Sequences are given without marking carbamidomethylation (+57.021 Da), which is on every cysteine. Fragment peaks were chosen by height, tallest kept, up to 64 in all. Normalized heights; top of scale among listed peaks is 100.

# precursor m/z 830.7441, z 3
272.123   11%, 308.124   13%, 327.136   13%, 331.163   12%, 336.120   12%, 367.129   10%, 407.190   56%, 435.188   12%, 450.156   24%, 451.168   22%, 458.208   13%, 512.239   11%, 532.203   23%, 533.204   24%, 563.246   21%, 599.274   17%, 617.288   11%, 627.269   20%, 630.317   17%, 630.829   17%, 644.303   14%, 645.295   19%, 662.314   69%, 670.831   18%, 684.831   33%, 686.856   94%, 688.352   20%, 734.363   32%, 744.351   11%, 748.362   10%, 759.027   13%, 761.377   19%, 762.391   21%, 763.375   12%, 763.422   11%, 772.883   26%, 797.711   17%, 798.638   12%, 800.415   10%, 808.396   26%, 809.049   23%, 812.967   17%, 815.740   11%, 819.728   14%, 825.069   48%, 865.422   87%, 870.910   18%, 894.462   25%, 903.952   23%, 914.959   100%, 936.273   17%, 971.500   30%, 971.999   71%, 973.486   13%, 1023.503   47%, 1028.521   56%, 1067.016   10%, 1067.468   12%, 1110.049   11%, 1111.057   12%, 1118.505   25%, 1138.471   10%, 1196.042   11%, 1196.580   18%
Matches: {"VN(+0.98)GYNLVNAGDIHVEPITAYSDK": "high"}
Chemical formula: C110H168N28O38
Precursor mass error: +1.2 ppm
Matched intensity: 61%
From protein: Lipoprotein (Cthe_1555, A3DFQ2)
Species: Acetivibrio thermocellus
Measured neutral mass: 2489.210 Da
Order not shown by the fragments: V1-G3, G10-D11, P16-I17, T18-A19, Y20-K23
Fragment ions:
y17^2+ 914.96
y12^2+ 686.86
y16^2+ 865.42
b6 662.31
y19^2+ 1028.52
a4 407.19
precursor-NH3^3+ 825.07
y9 1023.50
b13^2+ 684.83
b14^2+ 734.36
y18^2+ 971.50
y15^2+ 808.40
y14^2+ 772.88
y8 894.46
b11 1118.51
b5-NH3 532.20
b17^2+ 903.95
b6-NH3 645.30
b7 761.38
y11^2+ 630.32
b6-H2O 644.30
internal N(+0.98)GY 336.12
y3-H2O 331.16
b4 435.19
y20^2+ 1110.05
b7-NH3 744.35
b3 272.12
y4 512.24

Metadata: Sample origin: Acetivibrio thermocellus DSM 2360. Conditions of this sample: strain: DSM 2360; material: secretome; medium: MTC medium with cellobiose. Digested with trypsin. Acquisition was done on timsTOF HT.